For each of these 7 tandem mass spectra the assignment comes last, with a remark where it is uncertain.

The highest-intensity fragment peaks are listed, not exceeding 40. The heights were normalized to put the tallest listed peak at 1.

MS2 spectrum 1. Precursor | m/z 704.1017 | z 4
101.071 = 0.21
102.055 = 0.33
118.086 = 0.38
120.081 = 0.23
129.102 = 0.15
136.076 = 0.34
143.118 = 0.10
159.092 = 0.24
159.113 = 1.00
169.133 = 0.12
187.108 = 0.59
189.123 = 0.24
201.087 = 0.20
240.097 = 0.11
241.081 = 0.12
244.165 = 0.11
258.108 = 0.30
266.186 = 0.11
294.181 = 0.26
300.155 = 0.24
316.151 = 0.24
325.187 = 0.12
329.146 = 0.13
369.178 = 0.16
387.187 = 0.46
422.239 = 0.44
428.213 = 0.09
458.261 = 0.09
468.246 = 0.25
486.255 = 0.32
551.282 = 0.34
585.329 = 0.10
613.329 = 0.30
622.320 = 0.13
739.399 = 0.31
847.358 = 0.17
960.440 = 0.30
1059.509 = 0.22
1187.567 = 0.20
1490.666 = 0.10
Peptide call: SVEAVVSSEGAVIDRPEGYEPPVQEAV
Chance of being right: 0.90
Mass error: +0.4 ppm
Residues whose order the peaks leave open: S1-V2, S7-E20, P21-E25
Peak labels: 159.113 = a2, 187.108 = b2, 387.187 = b4, 422.239 = internal PPVQ, 118.086 = y1, 551.282 = internal PPVQE, 136.076 = Imm-Y, 102.055 = Imm-E, 486.255 = b5, 739.399 = y7, 258.108 = internal QE, 294.181 = internal PPV, 468.246 = b5-H2O, 300.155 = y3-H2O, 189.123 = y2, 316.151 = b3, 101.071 = Imm-Q, 201.087 = internal EA, 369.178 = b4-H2O, 329.146 = internal QEA, 622.320 = internal PPVQEA, 325.187 = internal PVQ, 240.097 = internal QE-H2O, 585.329 = b6, 458.261 = a5, 428.213 = y4-H2O

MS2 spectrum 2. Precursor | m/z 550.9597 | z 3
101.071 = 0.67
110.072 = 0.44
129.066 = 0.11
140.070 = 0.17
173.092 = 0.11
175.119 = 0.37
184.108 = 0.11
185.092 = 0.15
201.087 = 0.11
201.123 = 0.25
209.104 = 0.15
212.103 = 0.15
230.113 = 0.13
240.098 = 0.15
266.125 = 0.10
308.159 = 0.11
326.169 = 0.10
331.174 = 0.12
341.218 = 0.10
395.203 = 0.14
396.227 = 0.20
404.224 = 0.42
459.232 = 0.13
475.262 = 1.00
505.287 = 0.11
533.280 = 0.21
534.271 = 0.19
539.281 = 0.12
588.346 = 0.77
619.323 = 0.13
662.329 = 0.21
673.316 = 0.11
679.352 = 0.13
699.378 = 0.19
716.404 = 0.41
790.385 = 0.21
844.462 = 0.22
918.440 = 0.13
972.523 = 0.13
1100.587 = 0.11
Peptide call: QTLAHQQQQLATQR
Chance of being right: 0.99
Mass error: -1.5 ppm
Residues whose order the peaks leave open: Q1-T2, L3-A4, T12-Q13
Peak labels: 475.262 = y4, 588.346 = y5, 101.071 = a1, 110.072 = Imm-H, 404.224 = y3, 716.404 = y6, 175.119 = y1, 844.462 = y7, 533.280 = b5-H2O, 790.385 = b7-NH3, 662.329 = b6-NH3, 396.227 = b4-H2O, 534.271 = b5-NH3, 699.378 = y6-NH3, 212.103 = b2-H2O, 209.104 = internal AH, 395.203 = b7-H2O^2, 459.232 = b8-H2O^2, 679.352 = b6, 230.113 = b2, 619.323 = y10^2, 972.523 = y8, 918.440 = b8-NH3, 331.174 = b6-H2O^2, 1100.587 = y9, 173.092 = internal AT, 266.125 = internal HQ, 326.169 = b3-NH3

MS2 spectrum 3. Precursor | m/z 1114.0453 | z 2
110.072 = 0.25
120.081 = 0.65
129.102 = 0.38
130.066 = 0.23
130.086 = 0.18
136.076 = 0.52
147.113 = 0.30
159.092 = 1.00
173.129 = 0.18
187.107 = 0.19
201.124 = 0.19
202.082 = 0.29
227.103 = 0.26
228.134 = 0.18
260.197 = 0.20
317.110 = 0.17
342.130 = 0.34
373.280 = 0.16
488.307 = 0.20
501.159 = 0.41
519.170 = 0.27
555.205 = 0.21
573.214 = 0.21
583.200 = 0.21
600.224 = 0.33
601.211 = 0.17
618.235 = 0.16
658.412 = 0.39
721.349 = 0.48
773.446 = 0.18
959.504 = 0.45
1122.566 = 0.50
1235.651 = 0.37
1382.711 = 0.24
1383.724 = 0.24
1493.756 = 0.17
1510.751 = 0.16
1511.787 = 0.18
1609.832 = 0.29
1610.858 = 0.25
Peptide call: DSDNSVVQFLYGEDGLDILK
Chance of being right: 0.99
Mass error: +3.1 ppm
Residues whose order the peaks leave open: D1-S5, V7-Q8, G12-E13, G15-L16
Peak labels: 120.081 = Imm-F, 136.076 = Imm-Y, 1122.566 = y10, 959.504 = y9, 501.159 = b5-H2O, 658.412 = y6, 129.102 = y1-H2O, 1235.651 = y11, 600.224 = b6-H2O, 147.113 = y1, 202.082 = internal NS, 1609.832 = y14, 519.170 = b5, 1383.724 = y12 M+1, 1382.711 = y12, 488.307 = y4, 260.197 = y2, 187.107 = internal SV, 130.086 = y1-NH3, 228.134 = internal VQ, 773.446 = y7, 601.211 = b6-NH3, 317.110 = internal SDN, 1493.756 = y13-NH3, 373.280 = y3, 618.235 = b6

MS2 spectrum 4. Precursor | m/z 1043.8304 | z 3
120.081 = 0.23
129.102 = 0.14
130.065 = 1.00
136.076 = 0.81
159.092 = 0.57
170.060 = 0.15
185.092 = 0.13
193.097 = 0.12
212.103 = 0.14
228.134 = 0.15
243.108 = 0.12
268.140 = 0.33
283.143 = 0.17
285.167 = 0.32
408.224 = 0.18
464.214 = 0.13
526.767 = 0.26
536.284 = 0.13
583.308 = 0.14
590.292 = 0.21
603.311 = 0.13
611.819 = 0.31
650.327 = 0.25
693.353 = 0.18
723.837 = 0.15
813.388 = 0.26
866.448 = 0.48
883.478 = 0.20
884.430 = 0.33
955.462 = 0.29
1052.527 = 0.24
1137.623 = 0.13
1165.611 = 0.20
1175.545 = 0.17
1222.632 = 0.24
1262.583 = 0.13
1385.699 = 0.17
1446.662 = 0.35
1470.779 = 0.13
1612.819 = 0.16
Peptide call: [Gln->pyro-Glu]-QRPGQGLEWIGYINPSTGYTDYNQNFK
Chance of being right: 0.60
Peak labels: 136.076 = Imm-Y, 159.092 = Imm-W, 268.140 = b2, 813.388 = y6, 650.327 = y5, 120.081 = Imm-F, 408.224 = y3, 283.143 = internal PGQ, 129.102 = y1-H2O, 603.311 = b11^2, 536.284 = y4, 243.108 = internal GQG

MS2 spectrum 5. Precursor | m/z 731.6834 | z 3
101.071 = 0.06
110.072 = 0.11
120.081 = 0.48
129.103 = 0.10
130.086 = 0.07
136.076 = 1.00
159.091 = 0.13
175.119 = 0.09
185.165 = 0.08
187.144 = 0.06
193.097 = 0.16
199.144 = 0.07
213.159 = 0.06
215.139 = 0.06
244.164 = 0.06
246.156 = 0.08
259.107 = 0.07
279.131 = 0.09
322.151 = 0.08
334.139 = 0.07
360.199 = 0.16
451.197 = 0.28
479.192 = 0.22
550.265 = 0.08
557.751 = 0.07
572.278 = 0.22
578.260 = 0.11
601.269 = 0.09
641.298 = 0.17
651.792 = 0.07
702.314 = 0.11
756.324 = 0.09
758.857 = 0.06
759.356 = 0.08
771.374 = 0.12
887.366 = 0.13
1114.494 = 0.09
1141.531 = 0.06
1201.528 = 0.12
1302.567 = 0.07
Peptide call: [Gln->pyro-Glu]-QFGYVVLTTSGGIMDHEEAR
Chance of being right: 0.99
Mass error: +3.4 ppm
Residues whose order the peaks leave open: Q1-F2, G3-Y4, G11-I13, H16-E18
Peak labels: 136.076 = Imm-Y, 120.081 = Imm-F, 451.197 = a4, 479.192 = b4, 641.298 = y5, 887.366 = y7, 1201.528 = y11, 110.072 = Imm-H, 578.260 = b5, 702.314 = y13^2, 601.269 = y11^2, 1114.494 = y10, 175.119 = y1, 756.324 = y6, 185.165 = internal VL-CO, 246.156 = y2, 759.356 = y14^2 M+1, 550.265 = a5, 1302.567 = y12, 651.792 = y12^2, 199.144 = internal VV, 259.107 = b2, 557.751 = y10^2, 213.159 = internal VL, 101.071 = Imm-Q, 758.857 = y14^2, 187.144 = internal LT-CO, 215.139 = internal LT

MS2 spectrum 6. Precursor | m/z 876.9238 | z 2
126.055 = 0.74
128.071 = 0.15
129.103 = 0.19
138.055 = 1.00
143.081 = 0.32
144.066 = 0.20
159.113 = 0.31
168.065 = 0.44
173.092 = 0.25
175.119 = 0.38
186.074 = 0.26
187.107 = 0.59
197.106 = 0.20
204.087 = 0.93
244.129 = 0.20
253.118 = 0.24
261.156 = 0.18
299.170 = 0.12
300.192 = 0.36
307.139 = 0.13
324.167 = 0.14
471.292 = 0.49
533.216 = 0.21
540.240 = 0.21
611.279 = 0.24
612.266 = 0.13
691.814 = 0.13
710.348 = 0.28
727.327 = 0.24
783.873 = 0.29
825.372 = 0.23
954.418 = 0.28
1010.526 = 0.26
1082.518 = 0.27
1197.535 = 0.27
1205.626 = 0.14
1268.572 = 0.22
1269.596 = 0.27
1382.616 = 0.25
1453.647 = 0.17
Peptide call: SVLANADKEDVASYDR
Chance of being right: 0.99
Mass error: +0.3 ppm
Residues whose order the peaks leave open: S1-V2, S13-D15
Peak labels: 187.107 = b2, 175.119 = y1, 300.192 = b3, 159.113 = a2, 783.873 = y14^2, 954.418 = y8, 710.348 = y6, 1082.518 = y9, 1197.535 = y10, 1382.616 = y12, 611.279 = y5, 727.327 = y13^2, 825.372 = y7, 1268.572 = y11, 540.240 = y4, 1453.647 = y13, 691.814 = y12^2, 299.170 = internal LAN

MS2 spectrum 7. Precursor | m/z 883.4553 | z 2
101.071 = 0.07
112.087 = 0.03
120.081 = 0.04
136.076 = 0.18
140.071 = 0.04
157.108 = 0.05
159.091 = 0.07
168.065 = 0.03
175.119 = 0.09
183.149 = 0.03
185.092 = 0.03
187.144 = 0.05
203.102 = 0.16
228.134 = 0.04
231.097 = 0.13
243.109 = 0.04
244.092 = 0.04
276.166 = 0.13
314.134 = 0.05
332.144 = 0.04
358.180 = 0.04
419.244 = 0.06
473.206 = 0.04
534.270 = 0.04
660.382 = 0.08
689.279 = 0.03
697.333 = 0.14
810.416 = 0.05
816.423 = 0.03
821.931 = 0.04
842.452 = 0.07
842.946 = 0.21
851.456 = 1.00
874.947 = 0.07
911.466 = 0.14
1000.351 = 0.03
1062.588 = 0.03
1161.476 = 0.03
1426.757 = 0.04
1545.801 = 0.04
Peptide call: RPLSAYM[Oxidation]LWLNETR
Chance of being right: 0.60
Peak labels: 851.456 = precursor-CH4SO^2, 136.076 = Imm-Y, 276.166 = y2, 175.119 = y1, 874.947 = precursor-NH3^2, 159.091 = Imm-W, 157.108 = y1-H2O, 1545.801 = y13-CH4SO, 1426.757 = b12-CH4SO, 112.087 = Imm-R-NH3

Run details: The sample comes from Drosophila melanogaster. The sample was digested using trypsin. Instrument: Q Exactive, HCD.